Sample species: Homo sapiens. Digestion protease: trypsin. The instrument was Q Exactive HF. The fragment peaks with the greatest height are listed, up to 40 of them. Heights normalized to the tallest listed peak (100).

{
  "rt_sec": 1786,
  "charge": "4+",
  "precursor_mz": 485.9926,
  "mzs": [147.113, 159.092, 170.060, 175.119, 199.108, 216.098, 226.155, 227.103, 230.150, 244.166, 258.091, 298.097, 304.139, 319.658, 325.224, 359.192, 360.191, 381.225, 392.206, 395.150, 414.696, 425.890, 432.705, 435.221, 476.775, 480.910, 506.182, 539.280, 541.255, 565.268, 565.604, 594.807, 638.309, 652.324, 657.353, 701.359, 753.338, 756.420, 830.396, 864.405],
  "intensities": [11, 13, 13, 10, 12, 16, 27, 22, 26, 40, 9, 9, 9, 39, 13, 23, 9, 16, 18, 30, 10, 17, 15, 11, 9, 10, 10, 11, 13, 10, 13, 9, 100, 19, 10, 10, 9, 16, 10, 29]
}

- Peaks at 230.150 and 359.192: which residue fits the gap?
  For a gap of 129.042, the match is glutamate (E), with residue mass 129.043.

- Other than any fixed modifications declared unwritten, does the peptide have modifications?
  Yes. What should be reported: carbamidomethylation on C5 and carbamidomethylation on C13.

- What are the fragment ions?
  y1 (147.113), y2 (244.166), y3 (381.225), y4 (541.255), y5 (638.309), y5²⁺ (319.658), y7 (864.405), y7²⁺ (432.705), b2 (230.150), b3 (359.192), b6 (753.338), b9²⁺ (539.280), b10³⁺ (392.206), b11²⁺ (652.324), b11³⁺ (435.221), y2-H2O (226.155), internal-EP-CO (199.108), internal-EP (227.103), internal-PC(cam) (258.091), internal-C(cam)H (298.097), internal-PKV (325.224), internal-PC(cam)H (395.150)

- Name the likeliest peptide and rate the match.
  1. TKEPC(cam)HPKVPEPC(cam)HPK | almost certain

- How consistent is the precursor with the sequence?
  By calculation the m/z is 485.9922, which means an error of +0.8 ppm.